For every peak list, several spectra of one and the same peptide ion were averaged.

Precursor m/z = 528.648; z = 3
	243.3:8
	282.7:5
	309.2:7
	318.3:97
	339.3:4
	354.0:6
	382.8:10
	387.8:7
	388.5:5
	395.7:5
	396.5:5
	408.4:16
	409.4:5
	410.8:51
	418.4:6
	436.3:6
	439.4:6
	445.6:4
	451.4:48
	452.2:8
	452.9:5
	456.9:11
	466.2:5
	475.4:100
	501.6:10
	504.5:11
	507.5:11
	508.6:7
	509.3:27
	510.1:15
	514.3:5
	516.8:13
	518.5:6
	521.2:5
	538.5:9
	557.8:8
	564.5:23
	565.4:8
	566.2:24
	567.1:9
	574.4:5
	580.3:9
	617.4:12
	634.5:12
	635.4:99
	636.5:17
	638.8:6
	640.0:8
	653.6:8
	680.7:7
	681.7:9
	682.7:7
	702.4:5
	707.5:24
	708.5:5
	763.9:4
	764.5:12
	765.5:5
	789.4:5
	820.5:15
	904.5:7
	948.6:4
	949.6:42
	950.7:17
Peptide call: (itraq8)-MASILEPSK(itraq8) 99%
Modifications: an iTRAQ 8-plex tag on the N-terminus and an iTRAQ 8-plex tag on K9
Monoisotopic mass: 1582.9214 Da
Assignments:
y3++: 318.3
y4++: 382.8
a1: 408.4
b5++: 410.8
b1: 436.3
y5++: 439.4
y1: 451.4
y1 13C: 452.2
b6++: 475.4
b2: 507.5
y2: 538.5
y3-H2O: 617.4
y3: 635.4
y3 13C: 636.5
b4: 707.5
b4 13C: 708.5
y4: 764.5
y4 13C: 765.5
b5: 820.5
b6: 949.6
b6 13C: 950.7

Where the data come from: Species: Arabidopsis thaliana. The experiment used CID for fragmentation. Fragment tolerance: 0.5 m/z.